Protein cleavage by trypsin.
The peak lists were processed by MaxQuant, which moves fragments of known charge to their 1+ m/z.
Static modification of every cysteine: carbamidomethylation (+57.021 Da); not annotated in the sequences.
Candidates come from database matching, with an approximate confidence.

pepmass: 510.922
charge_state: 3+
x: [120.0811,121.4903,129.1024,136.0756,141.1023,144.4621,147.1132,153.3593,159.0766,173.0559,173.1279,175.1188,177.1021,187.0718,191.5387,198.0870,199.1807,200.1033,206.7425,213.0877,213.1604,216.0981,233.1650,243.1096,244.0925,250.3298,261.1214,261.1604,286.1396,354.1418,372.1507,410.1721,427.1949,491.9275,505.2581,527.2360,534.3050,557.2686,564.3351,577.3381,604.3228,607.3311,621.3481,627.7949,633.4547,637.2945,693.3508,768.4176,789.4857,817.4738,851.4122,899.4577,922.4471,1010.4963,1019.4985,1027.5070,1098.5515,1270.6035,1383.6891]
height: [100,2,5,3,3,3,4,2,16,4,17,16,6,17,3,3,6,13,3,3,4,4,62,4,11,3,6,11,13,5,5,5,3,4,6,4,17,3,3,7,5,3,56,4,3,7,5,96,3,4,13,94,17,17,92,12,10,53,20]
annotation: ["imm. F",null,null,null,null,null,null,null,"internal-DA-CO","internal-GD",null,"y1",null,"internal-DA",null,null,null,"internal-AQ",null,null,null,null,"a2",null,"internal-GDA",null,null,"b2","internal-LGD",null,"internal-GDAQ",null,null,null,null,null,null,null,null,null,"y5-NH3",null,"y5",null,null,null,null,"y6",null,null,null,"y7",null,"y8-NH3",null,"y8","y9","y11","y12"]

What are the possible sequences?
- FLGDAQMFGNFKR (firm, 99%)

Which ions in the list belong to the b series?
b2.